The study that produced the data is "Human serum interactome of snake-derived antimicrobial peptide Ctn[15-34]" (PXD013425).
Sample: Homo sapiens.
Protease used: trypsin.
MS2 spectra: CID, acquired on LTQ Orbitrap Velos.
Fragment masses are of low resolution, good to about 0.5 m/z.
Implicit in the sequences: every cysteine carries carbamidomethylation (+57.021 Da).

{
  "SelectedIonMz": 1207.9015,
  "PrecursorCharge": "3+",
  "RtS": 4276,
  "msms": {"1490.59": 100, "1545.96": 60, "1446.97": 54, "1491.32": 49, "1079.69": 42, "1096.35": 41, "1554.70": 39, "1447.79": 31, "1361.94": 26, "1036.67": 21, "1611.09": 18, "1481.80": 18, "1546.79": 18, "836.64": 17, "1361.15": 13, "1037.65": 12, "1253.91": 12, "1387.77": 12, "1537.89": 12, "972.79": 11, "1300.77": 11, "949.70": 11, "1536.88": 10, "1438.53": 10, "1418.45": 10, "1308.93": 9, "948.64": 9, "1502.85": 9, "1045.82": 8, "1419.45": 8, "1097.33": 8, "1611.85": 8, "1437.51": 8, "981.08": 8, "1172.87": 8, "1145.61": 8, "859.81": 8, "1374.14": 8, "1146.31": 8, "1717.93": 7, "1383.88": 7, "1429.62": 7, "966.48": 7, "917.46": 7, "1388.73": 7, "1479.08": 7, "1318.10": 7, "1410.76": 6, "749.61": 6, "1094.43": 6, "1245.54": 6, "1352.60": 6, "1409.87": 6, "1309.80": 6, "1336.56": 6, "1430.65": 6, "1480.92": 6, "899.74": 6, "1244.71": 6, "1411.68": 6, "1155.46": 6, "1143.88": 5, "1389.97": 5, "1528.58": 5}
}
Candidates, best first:
* VDNALQSGNSQESVTEQ[+0.9840]DSKDSTYSLSSTLTLSK as its M+1 isotope (prob. 0.45)
* VDN[+0.9840]ALQSGN[+0.9840]SQESVTEQDSKDSTYSLSSTLTLSK (prob. 0.15)
* VDN[+0.9840]ALQSGNSQESVTEQDSKDSTYSLSSTLTLSK as its M+1 isotope (prob. 0.10)
* VDN[+0.9840]ALQSGNSQESVTEQ[+0.9840]DSKDSTYSLSSTLTLSK (prob. 0.10)
* something else (prob. 0.20)
Observed mass: 3620.683 Da (M+1 peak)
Assigned peaks (first sequence):
749.61,y(7)
836.64,y(8)
949.70,y(9)
972.79,y(18)-18^2
1036.67,y(10)
1037.65,y(10) iso1
1096.35,y(20)^2
1146.31,y(21)^2
1300.77,y(12)
1318.10,y(24)^2
1336.56,b(25)^2
1361.94,y(25)^2
1387.77,y(13)
1388.73,y(13) iso1
1409.87,y(26)-18^2
1429.62,b(14)
1430.65,b(14) iso1
1446.97,y(27)^2
1481.80,y(28)-18^2
1490.59,y(28)^2
1502.85,y(14)
1545.96,y(29)-18^2
1554.70,y(29)^2
1717.93,y(16)